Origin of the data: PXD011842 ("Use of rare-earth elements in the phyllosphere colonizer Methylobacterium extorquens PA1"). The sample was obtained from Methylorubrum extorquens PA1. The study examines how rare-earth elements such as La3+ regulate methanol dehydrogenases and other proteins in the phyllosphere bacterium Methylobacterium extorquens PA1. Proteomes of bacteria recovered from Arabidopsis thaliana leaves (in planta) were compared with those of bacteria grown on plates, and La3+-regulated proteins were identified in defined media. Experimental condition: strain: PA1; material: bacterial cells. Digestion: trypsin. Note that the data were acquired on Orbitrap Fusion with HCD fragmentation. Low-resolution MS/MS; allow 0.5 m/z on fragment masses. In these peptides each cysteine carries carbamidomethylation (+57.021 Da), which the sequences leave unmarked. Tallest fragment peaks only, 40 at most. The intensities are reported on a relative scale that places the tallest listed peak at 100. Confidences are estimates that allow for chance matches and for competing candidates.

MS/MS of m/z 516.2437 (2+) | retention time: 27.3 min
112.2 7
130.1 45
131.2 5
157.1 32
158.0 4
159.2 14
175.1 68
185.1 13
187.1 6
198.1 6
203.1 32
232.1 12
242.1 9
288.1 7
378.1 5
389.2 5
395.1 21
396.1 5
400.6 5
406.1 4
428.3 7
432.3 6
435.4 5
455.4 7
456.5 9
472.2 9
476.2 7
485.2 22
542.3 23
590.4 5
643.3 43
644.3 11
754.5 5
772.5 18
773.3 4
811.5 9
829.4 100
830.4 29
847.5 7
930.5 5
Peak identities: {"y3": 395.1, "y4": 542.3, "y5": 643.3, "y6": 772.5, "y7": 829.4, "y8": 930.5, "b2": 203.1, "b4": 389.2, "y1-H2O": 157.1, "y6-H2O": 754.5, "b2-H2O": 185.1, "b3-H2O": 242.1, "b5-H2O": 472.2, "y1 or a2": 175.1, "a3 or y2": 232.1, "y3 iso1": 396.1, "y5 iso1": 644.3, "y6 iso1": 773.3, "y7 iso1": 830.4}
Putative IDs:
1) TTGETFYGR, probability 0.99
Modifications: none | Monoisotopic mass: 1030.4720 Da | Precursor error: +0.8 ppm | Matched intensity: 70% | Species: Methylorubrum extorquens